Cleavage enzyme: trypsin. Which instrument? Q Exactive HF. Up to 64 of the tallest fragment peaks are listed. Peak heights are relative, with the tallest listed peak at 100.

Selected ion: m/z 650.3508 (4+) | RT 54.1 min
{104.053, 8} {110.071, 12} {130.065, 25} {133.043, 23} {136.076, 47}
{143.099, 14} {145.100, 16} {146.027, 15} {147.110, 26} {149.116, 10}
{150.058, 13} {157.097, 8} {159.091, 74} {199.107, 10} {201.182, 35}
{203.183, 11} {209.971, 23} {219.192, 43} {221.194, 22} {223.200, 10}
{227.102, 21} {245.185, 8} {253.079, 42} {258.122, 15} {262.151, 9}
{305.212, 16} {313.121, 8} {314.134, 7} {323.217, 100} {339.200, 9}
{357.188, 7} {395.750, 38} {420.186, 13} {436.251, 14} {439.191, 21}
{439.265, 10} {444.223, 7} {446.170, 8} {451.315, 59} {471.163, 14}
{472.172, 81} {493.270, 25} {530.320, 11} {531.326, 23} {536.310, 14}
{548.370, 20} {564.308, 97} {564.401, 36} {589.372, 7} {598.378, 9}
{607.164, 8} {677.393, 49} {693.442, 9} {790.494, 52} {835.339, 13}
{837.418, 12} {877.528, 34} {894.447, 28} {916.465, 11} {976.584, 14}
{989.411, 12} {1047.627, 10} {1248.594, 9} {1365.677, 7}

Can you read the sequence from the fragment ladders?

The precursor ion at m/z 650.3508 carries charge 4+, so its neutral mass is 2597.374 Da.

y ladder, starting at 19.018 for water plus a proton, read from the C-terminus:
y1 451.315: +432.297 = K(+304.21)
y2 564.401: +113.086 = L/I
y3 693.442: +129.041 = E
y4 790.494: +97.052 = P
y5 877.528: +87.034 = S
y6 976.584: +99.056 = V
y7 1047.627: +71.043 = A
Step from the last y ion to MH+: 1550.75 = an unread stretch

Beginning at a proton (1.007), read the b ions from the N-terminus:
b1 436.251: +435.244 = M with the terminal +304.21
b2 493.270: +57.019 = G
b3 564.308: +71.038 = A
b4 677.393: +113.085 = L/I
b5 837.418: +160.025 = C(+57.02)
b6 894.447: +57.029 = G
b(n) 1365.677: +471.230 = an unread stretch

b 1365.677 plus y 1047.627 differs from the neutral mass plus two protons by 186.08 = W

Together the steps give [+304.2054]-MGALC[+57.0215]G[471.230]WAVSPELK[+304.2054], with each open stretch written as its mass. Each L may be isoleucine.

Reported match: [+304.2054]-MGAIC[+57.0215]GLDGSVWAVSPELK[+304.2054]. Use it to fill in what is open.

LDGSV accounts for the 471.230 gap (calc. 471.233).
The peptide's calculated mass is 2597.381 Da.

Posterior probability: 0.99
Fragment matches: [(104.053, "imm(M)"), (133.043, "imm(C(cam))"), (159.091, "imm(W)"), (199.107, "int(PE-CO)"), (227.102, "int(PE)"), (258.122, "int(WA)"), (305.212, "whole tag"), (314.134, "int(SPE)"), (357.188, "int(VWA)"), (395.750, "y(4)++"), (436.251, "b(1)"), (439.265, "y(5)++"), (444.223, "int(IC[+57.0215]GL)"), (446.170, "int(C[+57.0215]GLD)"), (451.315, "y(1)"), (493.270, "b(2)"), (536.310, "a(3)"), (564.308, "b(3)"), (564.401, "y(2)"), (677.393, "b(4)"), (693.442, "y(3)"), (790.494, "y(4)"), (837.418, "b(5)"), (877.528, "y(5)"), (894.447, "b(6)"), (976.584, "y(6)"), (1047.627, "y(7)"), (1248.594, "b(10)-H2O"), (1365.677, "b(11)")]